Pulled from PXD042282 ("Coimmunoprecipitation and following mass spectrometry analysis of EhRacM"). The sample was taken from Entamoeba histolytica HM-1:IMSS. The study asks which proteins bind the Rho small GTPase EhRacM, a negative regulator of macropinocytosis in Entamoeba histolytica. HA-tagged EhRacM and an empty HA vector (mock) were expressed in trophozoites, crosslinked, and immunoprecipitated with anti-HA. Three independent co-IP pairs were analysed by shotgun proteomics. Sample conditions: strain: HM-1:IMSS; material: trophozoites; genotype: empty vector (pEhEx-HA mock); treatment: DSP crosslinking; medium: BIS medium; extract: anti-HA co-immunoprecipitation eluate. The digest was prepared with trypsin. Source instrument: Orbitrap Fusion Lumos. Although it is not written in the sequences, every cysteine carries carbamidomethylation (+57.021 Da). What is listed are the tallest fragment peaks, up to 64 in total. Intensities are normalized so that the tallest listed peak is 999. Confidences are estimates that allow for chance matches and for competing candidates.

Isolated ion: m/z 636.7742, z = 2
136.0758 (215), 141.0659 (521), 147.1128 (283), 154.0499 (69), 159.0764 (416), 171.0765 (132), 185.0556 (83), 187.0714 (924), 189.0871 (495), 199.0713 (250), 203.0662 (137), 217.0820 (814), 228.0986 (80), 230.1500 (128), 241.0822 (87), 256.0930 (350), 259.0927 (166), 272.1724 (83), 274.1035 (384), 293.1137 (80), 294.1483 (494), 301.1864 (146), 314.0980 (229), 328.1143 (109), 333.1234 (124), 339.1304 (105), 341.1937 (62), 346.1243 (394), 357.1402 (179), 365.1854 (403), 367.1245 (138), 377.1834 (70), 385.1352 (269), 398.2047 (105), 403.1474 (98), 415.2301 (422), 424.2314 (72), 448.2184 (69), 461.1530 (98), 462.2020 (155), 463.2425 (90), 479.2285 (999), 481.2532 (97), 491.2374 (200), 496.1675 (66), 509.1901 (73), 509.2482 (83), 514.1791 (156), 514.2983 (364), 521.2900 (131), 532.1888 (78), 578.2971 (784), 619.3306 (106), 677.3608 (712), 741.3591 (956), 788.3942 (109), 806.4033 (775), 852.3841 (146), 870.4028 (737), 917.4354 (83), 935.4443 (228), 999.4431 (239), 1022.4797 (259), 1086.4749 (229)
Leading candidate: ADSEEYVNAM[Oxidation]K, 99%
Modified residues: oxidation on M10
Elemental formula: C52H81N13O22S
Bonds covered: 9 of 10
Protein's organism: Entamoeba histolytica
Observed mass: 1271.534 Da
Matched peaks:
- Y immonium, 136.0758
- y1, 147.1128
- a2, 159.0764
- internal-DS-H2O, 185.0556
- b2, 187.0714
- internal-SE-CO, 189.0871
- internal-SE-H2O, 199.0713
- internal-DS, 203.0662
- internal-SE, 217.0820
- y2-CH4SO, 230.1500
- internal-EE-H2O, 241.0822
- b3-H2O, 256.0930
- internal-EE, 259.0927
- b3, 274.1035
- internal-EY, 293.1137
- y2, 294.1483
- y3-CH4SO, 301.1864
- internal-SEE-H2O, 328.1143
- internal-NAM[Oxidation], 333.1234
- internal-SEE, 346.1243
- y3, 365.1854
- internal-YVN, 377.1834
- b4-H2O, 385.1352
- b4, 403.1474
- y4-CH4SO, 415.2301
- internal-YVNA, 448.2184
- internal-DSEE, 461.1530
- y4-NH3, 462.2020
- y4, 479.2285
- internal-SEEY, 509.1901
- b5-H2O, 514.1791
- y5-CH4SO, 514.2983
- b5, 532.1888
- y5, 578.2971
- y6-CH4SO, 677.3608
- y6, 741.3591
- y7-CH4SO, 806.4033
- y7-H2O, 852.3841
- y7, 870.4028
- y8-CH4SO, 935.4443
- y8, 999.4431
- y9-CH4SO, 1022.4797
- y9, 1086.4749